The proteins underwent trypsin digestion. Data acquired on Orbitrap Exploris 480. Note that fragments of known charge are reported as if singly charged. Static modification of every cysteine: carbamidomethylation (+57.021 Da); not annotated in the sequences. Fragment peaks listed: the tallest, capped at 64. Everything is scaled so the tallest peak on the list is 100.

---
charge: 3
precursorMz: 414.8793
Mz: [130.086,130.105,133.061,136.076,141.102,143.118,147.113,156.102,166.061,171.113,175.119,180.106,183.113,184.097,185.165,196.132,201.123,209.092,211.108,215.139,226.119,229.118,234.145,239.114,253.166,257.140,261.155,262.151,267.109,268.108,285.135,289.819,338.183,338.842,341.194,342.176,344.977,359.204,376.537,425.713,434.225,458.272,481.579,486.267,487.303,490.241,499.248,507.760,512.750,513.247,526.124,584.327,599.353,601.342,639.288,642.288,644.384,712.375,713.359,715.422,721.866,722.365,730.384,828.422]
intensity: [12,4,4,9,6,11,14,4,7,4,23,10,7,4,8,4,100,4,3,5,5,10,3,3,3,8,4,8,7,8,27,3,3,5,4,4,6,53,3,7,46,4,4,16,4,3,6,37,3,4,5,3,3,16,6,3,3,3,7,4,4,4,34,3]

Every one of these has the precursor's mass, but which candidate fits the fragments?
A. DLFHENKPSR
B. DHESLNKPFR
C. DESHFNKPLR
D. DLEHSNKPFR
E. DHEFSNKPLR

Candidate A.

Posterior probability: 99%
Explained peaks: 175.119 is y1; 262.151 is y2; 359.204 is y3; 180.106 is y3 2+; 487.303 is y4; 601.342 is y5; 730.384 is y6; 434.225 is y7 2+; 289.819 is y7 3+; 507.760 is y8 2+; 338.842 is y8 3+; 376.537 is y9 3+; 229.118 is b2; 513.247 is b4; 642.288 is b5; 341.194 is y3-H2O; 342.176 is y3-NH3; 712.375 is y6-H2O; 713.359 is y6-NH3; 425.713 is y7-NH3 2+; 499.248 is y8-NH3 2+; 211.108 is b2-H2O; 201.123 is a2; 239.114 is internal-HE-CO; 257.140 is internal-FH-CO; 267.109 is internal-HE; 285.135 is internal-FH